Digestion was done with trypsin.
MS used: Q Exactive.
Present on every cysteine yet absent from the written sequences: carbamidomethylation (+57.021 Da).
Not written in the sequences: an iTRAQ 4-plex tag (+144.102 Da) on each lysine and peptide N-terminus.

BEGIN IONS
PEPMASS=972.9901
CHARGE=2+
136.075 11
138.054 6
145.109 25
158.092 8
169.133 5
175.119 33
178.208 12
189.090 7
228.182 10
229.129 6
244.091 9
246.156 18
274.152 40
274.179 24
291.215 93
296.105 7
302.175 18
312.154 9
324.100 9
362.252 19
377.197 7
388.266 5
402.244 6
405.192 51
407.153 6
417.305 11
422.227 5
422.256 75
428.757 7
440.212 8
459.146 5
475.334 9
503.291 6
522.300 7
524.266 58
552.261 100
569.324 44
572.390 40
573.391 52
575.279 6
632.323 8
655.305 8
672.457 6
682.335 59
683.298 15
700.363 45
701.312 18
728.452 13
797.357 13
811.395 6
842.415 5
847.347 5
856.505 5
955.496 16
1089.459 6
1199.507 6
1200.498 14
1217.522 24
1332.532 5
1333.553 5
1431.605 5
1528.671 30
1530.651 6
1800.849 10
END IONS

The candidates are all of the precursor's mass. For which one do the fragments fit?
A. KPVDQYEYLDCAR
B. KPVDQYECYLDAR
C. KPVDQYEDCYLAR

Pick C, KPVDQYEDCYLAR.

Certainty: 0.99
Interpreted peaks: Imm-Y 136.075, cleaved tag 145.109, y1-NH3 158.092, y1 175.119, y2-NH3 229.129, y2 246.156, internal PVD 312.154, internal DQY 407.153, b1 417.305, internal PVDQ 440.212, y4 522.300, b8 2+ 632.323, y5 682.335, b4 728.452, y6 797.357, b5 856.505, y8 1089.459, y9-H2O 1199.507, y9-NH3 1200.498, y9 1217.522, y10 1332.532, y11 1431.605, y12 1528.671